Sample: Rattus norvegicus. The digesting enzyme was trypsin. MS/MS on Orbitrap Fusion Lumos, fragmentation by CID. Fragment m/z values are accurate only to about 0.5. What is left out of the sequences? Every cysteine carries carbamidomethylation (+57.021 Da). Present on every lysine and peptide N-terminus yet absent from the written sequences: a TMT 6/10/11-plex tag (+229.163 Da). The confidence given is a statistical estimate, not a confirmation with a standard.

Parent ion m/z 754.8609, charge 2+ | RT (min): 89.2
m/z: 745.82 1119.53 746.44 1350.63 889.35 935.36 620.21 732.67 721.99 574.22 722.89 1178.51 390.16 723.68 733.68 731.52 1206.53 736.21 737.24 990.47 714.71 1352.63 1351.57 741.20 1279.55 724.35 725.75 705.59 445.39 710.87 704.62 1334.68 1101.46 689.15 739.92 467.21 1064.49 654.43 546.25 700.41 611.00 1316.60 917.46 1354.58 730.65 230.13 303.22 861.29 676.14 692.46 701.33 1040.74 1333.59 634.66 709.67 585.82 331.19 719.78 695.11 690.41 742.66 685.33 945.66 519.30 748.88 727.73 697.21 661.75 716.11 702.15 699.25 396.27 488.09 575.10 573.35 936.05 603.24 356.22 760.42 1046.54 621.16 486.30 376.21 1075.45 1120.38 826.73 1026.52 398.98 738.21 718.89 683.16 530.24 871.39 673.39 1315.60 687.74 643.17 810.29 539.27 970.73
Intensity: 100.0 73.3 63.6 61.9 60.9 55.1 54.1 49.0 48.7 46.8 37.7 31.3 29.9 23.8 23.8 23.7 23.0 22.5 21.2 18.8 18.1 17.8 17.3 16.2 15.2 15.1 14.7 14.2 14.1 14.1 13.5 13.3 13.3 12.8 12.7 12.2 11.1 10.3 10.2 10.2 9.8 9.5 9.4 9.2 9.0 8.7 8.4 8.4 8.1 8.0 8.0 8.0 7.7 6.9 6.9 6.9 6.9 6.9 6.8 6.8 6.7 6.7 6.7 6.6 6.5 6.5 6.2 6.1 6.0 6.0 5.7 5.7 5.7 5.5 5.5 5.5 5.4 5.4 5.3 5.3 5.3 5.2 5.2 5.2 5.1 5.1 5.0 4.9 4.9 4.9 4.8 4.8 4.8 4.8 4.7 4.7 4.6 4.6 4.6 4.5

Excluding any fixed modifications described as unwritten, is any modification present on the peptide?
No.

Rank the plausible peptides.
TNEWETESQR
Probability correct: 99%
Lower-ranked matches: -

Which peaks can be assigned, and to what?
[(303.22, "a1+ or y2+"), (331.19, "b1+"), (390.16, "y3+"), (519.30, "y4+"), (546.25, "a3+"), (574.22, "b3+"), (575.10, "b3+ isotope"), (603.24, "y5-NH3+"), (620.21, "y5+"), (621.16, "y5+ isotope"), (745.82, "parent-H2O++"), (760.42, "b4+"), (871.39, "b5-H2O+"), (889.35, "b5+"), (935.36, "y7+"), (990.47, "b6+"), (1064.49, "y8+"), (1101.46, "b7-H2O+"), (1119.53, "b7+"), (1120.38, "b7+ isotope"), (1178.51, "y9+"), (1206.53, "b8+"), (1316.60, "b9-H2O+"), (1334.68, "b9+")]

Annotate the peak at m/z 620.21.
For m/z 620.21, the assignment is y5+: the last 5 residues (TESQR), charge 1+.